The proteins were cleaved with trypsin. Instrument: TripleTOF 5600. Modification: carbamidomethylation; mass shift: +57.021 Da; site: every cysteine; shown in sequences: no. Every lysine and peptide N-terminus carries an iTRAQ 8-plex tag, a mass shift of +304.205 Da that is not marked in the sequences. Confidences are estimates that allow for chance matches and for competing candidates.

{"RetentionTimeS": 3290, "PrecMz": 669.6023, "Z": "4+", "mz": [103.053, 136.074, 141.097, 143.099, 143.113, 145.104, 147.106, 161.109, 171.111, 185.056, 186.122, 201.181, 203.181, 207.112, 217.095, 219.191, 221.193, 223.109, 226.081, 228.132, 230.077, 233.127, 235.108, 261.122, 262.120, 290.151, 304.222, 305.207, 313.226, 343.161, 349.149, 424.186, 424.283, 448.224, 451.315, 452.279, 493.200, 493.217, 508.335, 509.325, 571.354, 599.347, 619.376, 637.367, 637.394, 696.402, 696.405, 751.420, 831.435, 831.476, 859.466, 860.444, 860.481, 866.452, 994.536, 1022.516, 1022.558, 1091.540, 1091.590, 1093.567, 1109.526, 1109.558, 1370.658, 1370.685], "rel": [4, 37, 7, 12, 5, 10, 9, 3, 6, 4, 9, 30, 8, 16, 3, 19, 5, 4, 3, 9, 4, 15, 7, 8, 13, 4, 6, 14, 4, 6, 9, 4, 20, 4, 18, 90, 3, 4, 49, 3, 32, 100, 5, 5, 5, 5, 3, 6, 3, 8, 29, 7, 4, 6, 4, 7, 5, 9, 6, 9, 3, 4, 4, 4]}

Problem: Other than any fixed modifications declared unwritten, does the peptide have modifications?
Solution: The answer is no.

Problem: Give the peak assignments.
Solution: 451.315 (y1+ +K) | 508.335 (y2+ +G) | 637.394 (y3+ +E) | 751.420 (y4+ +N) | 866.452 (y5+ +D) | 1093.567 (y8+ +GGL) | 452.279 (b1+ +F) | 599.347 (b2+ +F) | 696.402 (b3+ +P) | 859.466 (b4+ +Y) | 1022.516 (b5+ +Y) | 1109.558 (b6+ +S) | 1370.685 (b8+ +FN) | 619.376 (y3-H2O+) | 1091.540 (b6-H2O+) | 424.283 (a1+) | 571.354 (a2+) | 171.111 (int LG) | 207.112 (int SF-CO) | 217.095 (int SF-H2O) | 228.132 (int LGG) | 230.077 (int DN) | 233.127 (int PY-CO) | 235.108 (int SF) | 261.122 (int PY) | 343.161 (int LDN) | 349.149 (int SFN) | 424.186 (int PYY) | 136.074 (imm. Y)

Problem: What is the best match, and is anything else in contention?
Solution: FFPYYSFNVLGGLDNEGK [very strong]

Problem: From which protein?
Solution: Proteasome subunit beta (Ahy_A02g006243, A0A445E9A2), residues 107 to 124.